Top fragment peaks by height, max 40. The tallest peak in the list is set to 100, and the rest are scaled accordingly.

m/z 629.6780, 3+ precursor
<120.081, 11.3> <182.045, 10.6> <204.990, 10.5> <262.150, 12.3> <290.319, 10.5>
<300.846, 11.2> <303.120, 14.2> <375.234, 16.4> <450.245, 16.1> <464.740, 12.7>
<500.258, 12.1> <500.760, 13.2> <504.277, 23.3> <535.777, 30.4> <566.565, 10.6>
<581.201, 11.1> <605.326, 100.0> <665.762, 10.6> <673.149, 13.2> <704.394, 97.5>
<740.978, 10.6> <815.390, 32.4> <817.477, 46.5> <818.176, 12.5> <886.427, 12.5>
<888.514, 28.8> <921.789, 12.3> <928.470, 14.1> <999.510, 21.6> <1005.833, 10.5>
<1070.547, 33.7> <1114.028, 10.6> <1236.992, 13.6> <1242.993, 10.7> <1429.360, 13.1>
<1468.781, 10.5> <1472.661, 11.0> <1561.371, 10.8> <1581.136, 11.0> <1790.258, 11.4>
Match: ASAAQKEEIAALVTELSR
Probability correct: 99%
Mods: none; Chemical formula: C80H139N23O29; Calculated mass: 1886.0109 Da; Share of listed intensity explained: 63%; Cleavages seen: 9 of 17; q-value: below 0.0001; Stretches of unproven order: A1-E8, S17-R18
Peaks accounted for: 262.150 (y2), 375.234 (y3), 464.740 (b9++), 500.258 (b10++), 500.760 (b10++ M+1), 504.277 (y4), 535.777 (b11++), 605.326 (y5), 704.394 (y6), 815.390 (b8), 817.477 (y7), 888.514 (y8), 928.470 (b9), 999.510 (b10), 1070.547 (b11)

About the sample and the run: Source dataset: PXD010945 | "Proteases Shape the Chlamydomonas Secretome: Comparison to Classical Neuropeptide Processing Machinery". Sample source (organism): Chlamydomonas reinhardtii. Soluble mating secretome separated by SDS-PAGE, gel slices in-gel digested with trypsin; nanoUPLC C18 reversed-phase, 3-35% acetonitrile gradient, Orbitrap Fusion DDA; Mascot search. The sample: material: soluble secretome of mating gametes; extract: SDS-PAGE gel slice, tryptic digest. Enzymatic digestion was performed using trypsin. Acquisition was done on Orbitrap Fusion.